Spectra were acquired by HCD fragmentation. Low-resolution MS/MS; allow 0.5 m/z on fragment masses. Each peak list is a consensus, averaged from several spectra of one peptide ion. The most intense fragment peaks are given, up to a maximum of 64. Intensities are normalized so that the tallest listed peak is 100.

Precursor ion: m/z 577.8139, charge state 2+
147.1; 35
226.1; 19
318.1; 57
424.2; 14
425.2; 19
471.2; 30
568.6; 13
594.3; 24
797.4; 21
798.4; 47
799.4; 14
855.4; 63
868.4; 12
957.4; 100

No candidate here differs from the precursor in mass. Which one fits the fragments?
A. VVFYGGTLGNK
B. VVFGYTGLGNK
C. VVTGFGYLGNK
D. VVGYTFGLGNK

VVTGFGYLGNK, option C. The number of matched b and y ions is 2 for A, 2 for B, 5 for C and 2 for D.

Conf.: 99%
Peak annotations: 147.1 (y1), 318.1 (y3), 568.6 (precursor-H2O++), 594.3 (y5), 798.4 (y7), 799.4 (y7 13C), 855.4 (y8)